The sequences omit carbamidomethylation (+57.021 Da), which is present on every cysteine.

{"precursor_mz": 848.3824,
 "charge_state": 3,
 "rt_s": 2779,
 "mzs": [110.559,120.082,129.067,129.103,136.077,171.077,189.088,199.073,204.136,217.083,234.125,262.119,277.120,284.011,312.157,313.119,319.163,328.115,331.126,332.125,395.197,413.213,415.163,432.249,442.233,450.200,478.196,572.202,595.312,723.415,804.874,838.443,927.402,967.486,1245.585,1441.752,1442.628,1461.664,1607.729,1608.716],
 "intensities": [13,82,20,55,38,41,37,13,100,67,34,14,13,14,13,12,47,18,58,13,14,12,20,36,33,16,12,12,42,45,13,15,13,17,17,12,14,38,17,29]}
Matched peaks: [(204.136, "y2+ +GK"), (319.163, "y3+ +D"), (432.249, "y4+ +L"), (595.312, "y5+ +Y"), (723.415, "y6+ +K"), (838.443, "y7+ +D"), (967.486, "y8+ +E"), (1245.585, "y10+ +DY"), (1607.729, "y13+ +FSQ"), (217.083, "b2+ +TD"), (331.126, "b3+ +N"), (478.196, "b4+ +F"), (129.103, "y1-H2O+"), (199.073, "b2-H2O+"), (313.119, "b3-H2O+"), (189.088, "a2+"), (450.200, "a4+"), (234.125, "internal-NF-CO"), (262.119, "internal-NF"), (277.120, "internal-FE"), (120.082, "imm F"), (136.077, "imm Y")]
Suggested sequence: TDNFEESIFSQDYEDKYLDGK, firm, 99%
Mods: none
Formula: C112H159N25O43
Monoisotopic mass: 2542.1024 Da
Share of listed intensity explained: 70%
Protein's organism: Homo sapiens
Precursor neutral mass: 2542.125 Da
Stretches of unproven order: T1-D2, E5-I8, F9-Q11, D12-Y13, G20-K21

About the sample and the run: The material is from Homo sapiens. The spectra were recorded with HCD fragmentation.